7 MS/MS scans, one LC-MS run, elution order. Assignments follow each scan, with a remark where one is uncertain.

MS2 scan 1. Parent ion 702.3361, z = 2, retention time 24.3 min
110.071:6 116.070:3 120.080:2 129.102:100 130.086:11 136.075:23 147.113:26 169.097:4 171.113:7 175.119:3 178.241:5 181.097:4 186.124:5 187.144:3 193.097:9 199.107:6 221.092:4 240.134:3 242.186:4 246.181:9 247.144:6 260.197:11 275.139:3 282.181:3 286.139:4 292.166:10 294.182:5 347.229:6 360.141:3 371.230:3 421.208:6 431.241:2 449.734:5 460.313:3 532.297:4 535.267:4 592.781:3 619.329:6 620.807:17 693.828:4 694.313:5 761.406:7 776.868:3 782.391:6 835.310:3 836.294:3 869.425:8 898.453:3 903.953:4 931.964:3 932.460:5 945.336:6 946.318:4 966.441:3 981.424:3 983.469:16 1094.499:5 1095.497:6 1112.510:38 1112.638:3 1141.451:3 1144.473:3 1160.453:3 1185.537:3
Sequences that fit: {"YKENSYSE[Methyl]EIK": "medium, 75%", "YKENSYSEE[Methyl]IK": "very low, 15%"}
Localization is not certain.
Annotated peaks for the leading candidate: 147.113 is y1 | 260.197 is y2 | 532.297 is y4 | 619.329 is y5 | 782.391 is y6 | 869.425 is y7 | 983.469 is y8 | 1112.510 is y9 | 620.807 is y10++ | 292.166 is b2 | 421.208 is b3 | 1144.473 is b9 | 129.102 is y1-H2O | 130.086 is y1-NH3 | 242.186 is y2-H2O | 371.230 is y3-H2O | 966.441 is y8-NH3 | 1094.499 is y9-H2O | 275.139 is b2-NH3 | 693.828 is parent-NH3++ | 360.141 is internal SE[Methyl]E | 136.075 is Imm-Y | 1095.497 is y9-H2O iso1

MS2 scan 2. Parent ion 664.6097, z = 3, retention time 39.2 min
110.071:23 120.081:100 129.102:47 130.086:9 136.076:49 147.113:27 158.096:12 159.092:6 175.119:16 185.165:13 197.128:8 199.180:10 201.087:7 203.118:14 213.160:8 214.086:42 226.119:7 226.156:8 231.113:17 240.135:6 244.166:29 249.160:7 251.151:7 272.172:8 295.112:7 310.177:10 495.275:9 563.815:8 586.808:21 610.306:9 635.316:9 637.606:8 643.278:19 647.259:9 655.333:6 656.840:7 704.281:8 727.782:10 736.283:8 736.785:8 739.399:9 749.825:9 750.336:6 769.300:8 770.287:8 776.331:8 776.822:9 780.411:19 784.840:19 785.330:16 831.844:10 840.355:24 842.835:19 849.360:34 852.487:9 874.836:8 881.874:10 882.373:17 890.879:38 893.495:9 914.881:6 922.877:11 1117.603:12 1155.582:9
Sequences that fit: {"FM[Oxidation]EAVNYGYIDNYNPK + a calcium ion in place of two protons (+37.947 Da) (site open)": "low, 40%", "none of these": "low, 60%"}
Annotated peaks: 147.113 is y1 | 244.166 is y2 | 635.316 is y5 | 784.840 is y13++ | 849.360 is y14++ | 922.877 is y15++ | 295.112 is b2 | 129.102 is y1-H2O | 130.086 is y1-NH3 | 226.156 is y2-H2O | 776.331 is y13-NH3++ | 840.355 is y14-H2O++ | 890.879 is y15-CH4SO++ | 231.113 is b2-CH4SO | 643.278 is parent-CH4SO+++ | 120.081 is Imm-F | 136.076 is Imm-Y

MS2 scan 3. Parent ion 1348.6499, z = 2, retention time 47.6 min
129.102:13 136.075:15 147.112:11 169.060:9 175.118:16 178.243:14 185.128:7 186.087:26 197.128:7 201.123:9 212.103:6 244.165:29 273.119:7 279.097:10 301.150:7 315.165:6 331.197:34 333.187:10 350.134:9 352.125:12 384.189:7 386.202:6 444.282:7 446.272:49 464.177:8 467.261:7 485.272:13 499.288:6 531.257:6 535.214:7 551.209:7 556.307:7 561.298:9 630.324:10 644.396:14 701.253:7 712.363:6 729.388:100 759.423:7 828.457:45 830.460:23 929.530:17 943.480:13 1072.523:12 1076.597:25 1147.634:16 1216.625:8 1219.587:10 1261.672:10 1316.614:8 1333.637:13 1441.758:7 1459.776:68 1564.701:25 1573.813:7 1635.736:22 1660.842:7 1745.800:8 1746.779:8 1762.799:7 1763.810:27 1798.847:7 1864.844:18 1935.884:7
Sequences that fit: {"LALSGGVAYTQAGC[Propionamide]NFEDVPADLSAR": "medium, 75%", "none of these": "very low, 25%"}
Annotated peaks: 175.118 is y1 | 333.187 is y3 | 446.272 is y4 | 561.298 is y5 | 729.388 is y7 | 828.457 is y8 | 943.480 is y9 | 1072.523 is y10 | 1219.587 is y11 | 1333.637 is y12 | 1564.701 is y14 | 1635.736 is y15 | 1763.810 is y16 | 1864.844 is y17 | 185.128 is b2 | 499.288 is b6 | 712.363 is y7-NH3 | 1316.614 is y12-NH3 | 1745.800 is y16-H2O | 1746.779 is y16-NH3 | 197.128 is internal VP | 201.123 is internal LS | 301.150 is internal TQA | 315.165 is internal LSGG | 136.075 is Imm-Y

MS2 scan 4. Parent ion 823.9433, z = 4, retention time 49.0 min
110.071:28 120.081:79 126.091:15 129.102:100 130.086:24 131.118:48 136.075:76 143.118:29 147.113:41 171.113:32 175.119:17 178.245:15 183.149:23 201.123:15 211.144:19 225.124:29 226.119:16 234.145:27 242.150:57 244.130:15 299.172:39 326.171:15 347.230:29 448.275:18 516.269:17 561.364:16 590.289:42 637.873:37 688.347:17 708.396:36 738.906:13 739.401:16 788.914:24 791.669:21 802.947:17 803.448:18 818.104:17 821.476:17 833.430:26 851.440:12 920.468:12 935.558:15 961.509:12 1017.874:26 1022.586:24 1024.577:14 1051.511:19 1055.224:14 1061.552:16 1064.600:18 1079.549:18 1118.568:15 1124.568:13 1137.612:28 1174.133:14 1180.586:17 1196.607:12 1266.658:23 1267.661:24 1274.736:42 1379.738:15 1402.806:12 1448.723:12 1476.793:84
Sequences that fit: {"IQGIYN[Deamidated]QKHYIITDKPLEDSLNFLTSIK": "low, 50%", "IQGIYNQKHYIITDKPLEDSLNFLTSIK at M+1": "very low, 25%", "IQGIYNQ[Deamidated]KHYIITDKPLEDSLNFLTSIK": "very low, 10%"}
The extra dalton could be deamidation or an isotope peak.
Annotated peaks for the leading candidate: 147.113 is y1 | 347.230 is y3 | 448.275 is y4 | 561.364 is y5 | 935.558 is y8 | 1022.586 is y9 | 1137.612 is y10 | 1266.658 is y11 | 1379.738 is y12 | 1476.793 is y13 | 738.906 is y13++ | 802.947 is y14++ | 1174.133 is y20++ | 1017.874 is y26+++ | 242.150 is b2 | 299.172 is b3 | 129.102 is y1-H2O | 130.086 is y1-NH3 | 225.124 is b2-NH3 | 143.118 is internal GI-CO | 171.113 is internal GI | 183.149 is internal PL-CO | 201.123 is internal SL | 211.144 is internal PL | 244.130 is internal DK | 110.071 is Imm-H | 120.081 is Imm-F | 136.075 is Imm-Y | 803.448 is y14++ iso1 | 1267.661 is y11 iso1

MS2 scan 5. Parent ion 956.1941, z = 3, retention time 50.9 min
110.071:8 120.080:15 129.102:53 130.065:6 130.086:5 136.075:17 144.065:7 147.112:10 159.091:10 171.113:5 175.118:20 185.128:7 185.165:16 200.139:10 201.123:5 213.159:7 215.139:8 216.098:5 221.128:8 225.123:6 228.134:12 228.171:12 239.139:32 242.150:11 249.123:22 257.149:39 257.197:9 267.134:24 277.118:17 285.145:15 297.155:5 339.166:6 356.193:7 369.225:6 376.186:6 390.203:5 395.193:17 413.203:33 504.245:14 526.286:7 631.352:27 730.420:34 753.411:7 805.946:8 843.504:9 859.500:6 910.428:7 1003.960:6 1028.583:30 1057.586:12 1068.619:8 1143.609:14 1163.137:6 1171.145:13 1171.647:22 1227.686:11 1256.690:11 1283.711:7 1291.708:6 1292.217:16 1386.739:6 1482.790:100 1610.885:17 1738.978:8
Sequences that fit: {"[Acetyl]-EIQINIFEVKKPELDANIVGTNIAR": "medium, 80%", "none of these": "very low, 20%"}
Annotated peaks: 175.118 is y1 | 631.352 is y6 | 730.420 is y7 | 843.504 is y8 | 1028.583 is y10 | 1143.609 is y11 | 1482.790 is y14 | 1738.978 is y16 | 1057.586 is y19++ | 1171.145 is y21++ | 1227.686 is y22++ | 1291.708 is y23++ | 285.145 is b2 | 413.203 is b3 | 526.286 is b4 | 753.411 is b6 | 1256.690 is b10 | 1610.885 is b13 | 805.946 is b13++ | 267.134 is b2-H2O | 395.193 is b3-H2O | 144.065 is a1 | 257.149 is a2 | 185.128 is internal IA | 185.165 is internal IV-CO | 200.139 is internal IN-CO | 213.159 is internal IV | 216.098 is internal TN | 228.134 is internal IN | 228.171 is internal VK | 242.150 is internal IQ | 249.123 is internal FE-CO | 257.197 is internal KK | 277.118 is internal FE | 356.193 is internal QIN | 376.186 is internal FEV | 390.203 is internal IFE | 504.245 is internal NIFE | 120.080 is Imm-F | 1171.647 is y21++ iso1 | 1292.217 is y23++ iso1

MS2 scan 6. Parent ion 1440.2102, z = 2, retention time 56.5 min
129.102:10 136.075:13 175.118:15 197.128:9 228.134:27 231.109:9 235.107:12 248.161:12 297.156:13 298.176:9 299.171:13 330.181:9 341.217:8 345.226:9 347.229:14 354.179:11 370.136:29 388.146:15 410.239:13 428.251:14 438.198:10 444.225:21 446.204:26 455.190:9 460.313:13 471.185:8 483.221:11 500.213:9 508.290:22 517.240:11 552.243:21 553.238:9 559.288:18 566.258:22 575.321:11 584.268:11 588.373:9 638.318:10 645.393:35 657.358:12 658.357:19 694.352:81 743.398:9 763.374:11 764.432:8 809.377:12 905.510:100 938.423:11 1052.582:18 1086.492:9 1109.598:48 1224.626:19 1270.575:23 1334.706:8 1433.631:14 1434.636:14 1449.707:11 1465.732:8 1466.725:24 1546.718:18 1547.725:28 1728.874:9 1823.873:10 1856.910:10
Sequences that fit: {"LNLSFVADYQYVNQN[Deamidated]GFPYGQIVTK": "high, 99%"}
Chemical formula: C134H195N31O40
Annotated peaks: 248.161 is y2 | 347.229 is y3 | 460.313 is y4 | 588.373 is y5 | 645.393 is y6 | 905.510 is y8 | 1052.582 is y9 | 1109.598 is y10 | 1224.626 is y11 | 1466.725 is y13 | 1728.874 is y15 | 1856.910 is y16 | 228.134 is b2 | 341.217 is b3 | 428.251 is b4 | 575.321 is b5 | 129.102 is y1-H2O | 1449.707 is y13-NH3 | 410.239 is b4-H2O | 657.358 is b6-NH3 | 299.171 is internal GQI | 446.204 is internal PYGQ | 455.190 is internal YQY | 559.288 is internal PYGQI | 658.357 is internal PYGQIV | 136.075 is Imm-Y

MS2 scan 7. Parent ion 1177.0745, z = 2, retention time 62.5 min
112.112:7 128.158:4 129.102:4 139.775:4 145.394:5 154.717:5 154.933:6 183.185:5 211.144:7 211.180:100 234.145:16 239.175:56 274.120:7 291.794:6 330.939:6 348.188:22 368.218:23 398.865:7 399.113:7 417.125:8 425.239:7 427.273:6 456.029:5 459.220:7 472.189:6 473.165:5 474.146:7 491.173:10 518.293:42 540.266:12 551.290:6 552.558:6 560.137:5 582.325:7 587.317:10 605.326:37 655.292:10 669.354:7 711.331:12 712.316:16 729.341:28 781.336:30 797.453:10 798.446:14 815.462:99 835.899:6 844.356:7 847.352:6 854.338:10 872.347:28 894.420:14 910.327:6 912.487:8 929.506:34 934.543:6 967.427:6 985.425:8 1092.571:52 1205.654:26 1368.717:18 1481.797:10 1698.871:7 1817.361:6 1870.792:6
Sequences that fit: {"[Delta:H(2)C(2)]-IVEGDDGC[Carbamidomethyl]LYIYNPLSGLNSK": "fairly high, 85%", "none of these": "very low, 15%"}
Annotated peaks: 234.145 is y2 | 348.188 is y3 | 518.293 is y5 | 605.326 is y6 | 815.462 is y8 | 929.506 is y9 | 1092.571 is y10 | 1205.654 is y11 | 1368.717 is y12 | 1481.797 is y13 | 239.175 is b2 | 368.218 is b3 | 425.239 is b4 | 540.266 is b5 | 655.292 is b6 | 712.316 is b7 | 872.347 is b8 | 985.425 is b9 | 129.102 is y1-H2O | 587.317 is y6-H2O | 797.453 is y8-H2O | 912.487 is y9-NH3 | 854.338 is b8-H2O | 967.427 is b9-H2O | 112.112 is a1 | 211.180 is a2 | 844.356 is a8 | 211.144 is internal PL | 274.120 is internal C[Carbamidomethyl]L | 417.125 is internal EGDD | 582.325 is internal PLSGLN

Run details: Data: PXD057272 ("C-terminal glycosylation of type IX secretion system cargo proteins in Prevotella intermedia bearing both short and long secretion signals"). The sample was obtained from Prevotella intermedia ATCC 25611 = DSM 20706. Conditions of this sample: strain: ATCC 25611; medium: brain-heart infusion and tryptic soy broth with hemin, vitamin K and cysteine; time: 24 h growth. Peptides were generated by digestion with trypsin. Tandem mass spectra were obtained on Orbitrap Fusion Lumos.